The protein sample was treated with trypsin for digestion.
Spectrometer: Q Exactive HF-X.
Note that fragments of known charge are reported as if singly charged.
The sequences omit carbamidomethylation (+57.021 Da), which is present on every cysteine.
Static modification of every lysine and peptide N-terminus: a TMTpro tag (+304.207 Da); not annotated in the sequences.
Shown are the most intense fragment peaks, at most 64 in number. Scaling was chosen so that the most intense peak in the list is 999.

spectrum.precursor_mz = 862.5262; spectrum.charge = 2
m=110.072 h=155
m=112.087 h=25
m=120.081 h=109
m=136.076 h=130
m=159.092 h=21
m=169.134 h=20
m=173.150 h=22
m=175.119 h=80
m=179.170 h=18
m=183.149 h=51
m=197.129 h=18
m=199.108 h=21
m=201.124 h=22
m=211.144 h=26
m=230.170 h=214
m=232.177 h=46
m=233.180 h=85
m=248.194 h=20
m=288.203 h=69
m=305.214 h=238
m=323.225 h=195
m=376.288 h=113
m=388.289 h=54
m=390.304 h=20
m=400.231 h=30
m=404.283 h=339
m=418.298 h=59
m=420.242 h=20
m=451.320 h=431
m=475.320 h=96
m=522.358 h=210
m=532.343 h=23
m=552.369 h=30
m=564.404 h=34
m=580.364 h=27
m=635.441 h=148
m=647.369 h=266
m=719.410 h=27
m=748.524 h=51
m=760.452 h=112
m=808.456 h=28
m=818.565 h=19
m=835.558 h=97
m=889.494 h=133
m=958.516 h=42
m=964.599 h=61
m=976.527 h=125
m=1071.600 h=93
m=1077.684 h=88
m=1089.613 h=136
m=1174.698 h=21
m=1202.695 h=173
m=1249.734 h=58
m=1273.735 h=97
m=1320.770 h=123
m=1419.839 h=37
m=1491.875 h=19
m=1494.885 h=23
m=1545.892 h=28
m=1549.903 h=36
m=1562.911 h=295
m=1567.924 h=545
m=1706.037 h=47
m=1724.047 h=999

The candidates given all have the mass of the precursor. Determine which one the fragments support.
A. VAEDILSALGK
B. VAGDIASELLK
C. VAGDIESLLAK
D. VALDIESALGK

C. The b and y ion matches total 6 for A, 12 for B, 19 for C and 6 for D.

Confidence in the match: 0.99
Annotation:
ion	m/z
p	1724.047
y1	451.320
b1	404.283
b4	647.369
whole tag	305.214
y2	522.358
b9	1202.695
y3	635.441
b8	1089.613
b6	889.494
b7	976.527
y10	1320.770
a1	376.288
b5	760.452
b10	1273.735
y5	835.558
b2	475.320
b8-H2O	1071.600
y7	1077.684
y6	964.599
y9	1249.734
y4	748.524
b7-H2O	958.516
b3	532.343
int(SL)	201.124
y8-H2O	1174.698